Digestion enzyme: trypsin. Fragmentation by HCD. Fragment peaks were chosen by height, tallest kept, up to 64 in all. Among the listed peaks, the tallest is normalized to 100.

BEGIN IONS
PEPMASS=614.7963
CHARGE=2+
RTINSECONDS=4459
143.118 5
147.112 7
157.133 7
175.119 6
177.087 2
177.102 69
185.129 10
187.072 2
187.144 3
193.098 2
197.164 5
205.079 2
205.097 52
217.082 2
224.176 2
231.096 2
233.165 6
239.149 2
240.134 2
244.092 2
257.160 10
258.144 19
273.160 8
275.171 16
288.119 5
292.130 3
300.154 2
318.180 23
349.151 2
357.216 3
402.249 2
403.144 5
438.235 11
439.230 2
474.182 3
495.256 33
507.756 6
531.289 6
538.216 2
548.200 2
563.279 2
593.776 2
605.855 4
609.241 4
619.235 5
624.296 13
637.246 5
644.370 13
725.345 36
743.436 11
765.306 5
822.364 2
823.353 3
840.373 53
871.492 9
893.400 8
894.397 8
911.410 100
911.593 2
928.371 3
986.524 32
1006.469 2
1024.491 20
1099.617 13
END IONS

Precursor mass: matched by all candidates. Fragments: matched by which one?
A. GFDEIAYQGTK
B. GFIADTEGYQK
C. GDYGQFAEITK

Answer: B (GFIADTEGYQK). Totals of matched b and y ions: 3 for A, 11 for B and 1 for C.

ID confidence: 0.99
Ion assignments: 147.112 [y1], 275.171 [y2], 438.235 [y3], 495.256 [y4], 624.296 [y5], 725.345 [y6], 840.373 [y7], 911.410 [y8], 1024.491 [y9], 205.097 [b2], 318.180 [b3], 257.160 [y2-H2O], 258.144 [y2-NH3], 822.364 [y7-H2O], 823.353 [y7-NH3], 893.400 [y8-H2O], 177.102 [a2], 157.133 [internal-IA-CO], 185.129 [internal-IA], 187.072 [internal-AD], 217.082 [internal-DT], 231.096 [internal-TE], 288.119 [internal-ADT], 292.130 [internal-YQ], 300.154 [internal-IAD], 349.151 [internal-GYQ], 403.144 [internal-DTEG], 894.397 [y8-H2O M+1]